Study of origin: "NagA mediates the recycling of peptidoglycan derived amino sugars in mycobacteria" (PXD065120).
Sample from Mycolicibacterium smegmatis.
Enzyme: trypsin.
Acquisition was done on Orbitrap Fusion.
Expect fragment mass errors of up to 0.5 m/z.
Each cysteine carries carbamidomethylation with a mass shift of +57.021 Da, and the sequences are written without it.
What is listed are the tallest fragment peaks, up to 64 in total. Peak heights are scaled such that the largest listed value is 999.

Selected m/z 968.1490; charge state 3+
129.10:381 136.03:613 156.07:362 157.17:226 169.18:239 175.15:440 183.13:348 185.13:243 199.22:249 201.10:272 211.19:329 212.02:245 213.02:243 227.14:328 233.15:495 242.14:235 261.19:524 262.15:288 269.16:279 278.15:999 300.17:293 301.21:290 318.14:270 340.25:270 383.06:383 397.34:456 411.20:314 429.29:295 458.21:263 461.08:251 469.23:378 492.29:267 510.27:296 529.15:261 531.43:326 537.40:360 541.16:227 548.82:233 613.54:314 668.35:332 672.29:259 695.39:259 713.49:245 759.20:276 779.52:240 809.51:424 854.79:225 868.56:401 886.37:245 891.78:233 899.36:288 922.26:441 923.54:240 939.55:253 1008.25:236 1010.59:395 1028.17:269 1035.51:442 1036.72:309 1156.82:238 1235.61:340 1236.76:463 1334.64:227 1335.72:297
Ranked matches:
  FLAPEIEAAATM(ox)VGTGAM(ox)VAAAESAIGALH | 90%
Elemental formula: C126H204N32O42S2 | Explained intensity: 26% | Protein's organism: Mycolicibacterium smegmatis
Annotated peaks: 156.07 is y1 | 199.22 is y4++ | 233.15 is a2 | 261.19 is b2 | 269.16 is y2 | 340.25 is y3 | 397.34 is y4 | 411.20 is b4-H2O | 429.29 is b4 | 492.29 is y5-H2O | 510.27 is y5 | 668.35 is y7 | 779.52 is b16-H2O++ or y8-H2O | 868.56 is y9 | 939.55 is y10 | 1010.59 is y11